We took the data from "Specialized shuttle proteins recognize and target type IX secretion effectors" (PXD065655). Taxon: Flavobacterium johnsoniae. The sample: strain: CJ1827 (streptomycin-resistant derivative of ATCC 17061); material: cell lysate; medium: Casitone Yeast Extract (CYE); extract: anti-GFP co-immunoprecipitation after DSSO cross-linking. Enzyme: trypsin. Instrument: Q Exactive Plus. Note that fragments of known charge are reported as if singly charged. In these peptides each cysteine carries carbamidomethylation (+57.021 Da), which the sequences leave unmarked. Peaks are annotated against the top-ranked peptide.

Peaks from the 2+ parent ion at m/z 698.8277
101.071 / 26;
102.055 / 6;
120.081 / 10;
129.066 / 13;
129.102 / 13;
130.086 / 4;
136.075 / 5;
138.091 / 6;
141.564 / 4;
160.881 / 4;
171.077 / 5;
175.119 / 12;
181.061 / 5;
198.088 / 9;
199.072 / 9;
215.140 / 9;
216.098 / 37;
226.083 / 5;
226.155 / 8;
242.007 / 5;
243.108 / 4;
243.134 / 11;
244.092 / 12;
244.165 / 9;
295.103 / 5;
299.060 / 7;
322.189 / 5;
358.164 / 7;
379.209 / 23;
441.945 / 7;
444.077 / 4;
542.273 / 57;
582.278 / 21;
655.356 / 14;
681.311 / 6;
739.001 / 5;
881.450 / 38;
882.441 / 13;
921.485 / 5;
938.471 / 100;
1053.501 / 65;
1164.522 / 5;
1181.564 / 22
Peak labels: 175.119 [y1], 322.189 [y2], 379.209 [y3], 542.273 [y4], 655.356 [y5], 881.450 [y7], 938.471 [y8], 1053.501 [y9], 1181.564 [y10], 216.098 [b2], 1164.522 [y10-NH3], 582.278 [y10-H2O 2+], 198.088 [b2-H2O], 199.072 [b2-NH3], 215.140 [EI-CO internal], 243.108 [NQ internal], 243.134 [EI internal], 244.092 [QD internal], 101.071 [imm. Q], 102.055 [imm. E], 120.081 [imm. F], 136.075 [imm. Y]
Match: TNQDGPEIYGFR 99%
PTMs: none
Mass error: -0.7 ppm
Intensity explained: 78%
Bond coverage: 9 of 11